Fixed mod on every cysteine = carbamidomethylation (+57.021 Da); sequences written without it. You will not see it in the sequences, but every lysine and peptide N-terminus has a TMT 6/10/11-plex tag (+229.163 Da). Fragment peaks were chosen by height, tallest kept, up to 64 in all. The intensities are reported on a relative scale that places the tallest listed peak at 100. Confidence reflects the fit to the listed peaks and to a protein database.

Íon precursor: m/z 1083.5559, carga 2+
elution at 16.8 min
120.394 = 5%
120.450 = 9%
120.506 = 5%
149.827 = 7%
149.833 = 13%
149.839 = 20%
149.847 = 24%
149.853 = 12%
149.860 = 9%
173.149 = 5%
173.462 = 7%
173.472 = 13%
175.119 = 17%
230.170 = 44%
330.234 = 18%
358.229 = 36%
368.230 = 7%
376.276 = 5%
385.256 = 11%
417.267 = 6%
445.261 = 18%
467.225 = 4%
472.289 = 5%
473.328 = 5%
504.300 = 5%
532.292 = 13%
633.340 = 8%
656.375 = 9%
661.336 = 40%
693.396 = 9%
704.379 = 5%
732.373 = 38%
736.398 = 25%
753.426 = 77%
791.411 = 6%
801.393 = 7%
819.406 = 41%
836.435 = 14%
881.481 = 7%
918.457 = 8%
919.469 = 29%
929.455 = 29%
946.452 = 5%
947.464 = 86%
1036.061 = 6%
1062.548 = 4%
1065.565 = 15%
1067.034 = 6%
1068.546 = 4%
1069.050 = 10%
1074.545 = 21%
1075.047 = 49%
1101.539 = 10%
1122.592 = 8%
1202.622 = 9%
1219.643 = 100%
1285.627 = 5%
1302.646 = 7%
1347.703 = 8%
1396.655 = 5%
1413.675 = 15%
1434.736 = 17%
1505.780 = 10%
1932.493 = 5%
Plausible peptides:
#1 QSSEASQPGPSQPPSSPLR | confident, 99%
Mods: only the fixed ones | Chemical formula: C88[13C]4H149N26[15N]O33 | Theoretical neutral mass: 2165.0916 Da | Precursor mass error: +2.6 ppm | Bonds covered: 15 of 18 | Source protein: DNA replication licensing factor MCM4 (CTHT_0057150, G0SCG6) | Protein's organism: Chaetomium thermophilum | Neutral mass: 2165.097 Da
Interpreted peaks: y1 (175.119), intact tag (230.170), a1 (330.234), b1 (358.229), y3-NH3 (368.230), y3 (385.256), a2 (417.267), b2 (445.261), PGPSQ internal (467.225), y4 (472.289), a3 (504.300), b3 (532.292), a4 (633.340), y6 (656.375), b4 (661.336), a5 (704.379), b5 (732.373), y7-NH3 (736.398), y7 (753.426), a6 (791.411), b6-H2O (801.393), b6 (819.406), y8 (881.481), a7 (919.469), b7-H2O (929.455), b7 (947.464), y10 (1065.565), prec-H2O^2 (1074.545), prec-NH3^2 (1075.047), b9 (1101.539), y11 (1122.592), y12-NH3 (1202.622), y12 (1219.643), b11 (1285.627), y13 (1347.703), b12-NH3 (1396.655), b12 (1413.675), y14 (1434.736), y15 (1505.780)

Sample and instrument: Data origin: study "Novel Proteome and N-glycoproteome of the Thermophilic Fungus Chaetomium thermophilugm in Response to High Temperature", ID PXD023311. Sampled organism(s): Thermochaetoides thermophila. Experimental condition: strain: CGMCC 3.17990; material: mycelium; medium: CCM medium; time: 3 days growth; temperature: 30, 50 and 55 °C mixed in one TMT set; fraction: 1. Digested with trypsin. Spectra from Q Exactive Plus, fragmentation method HCD.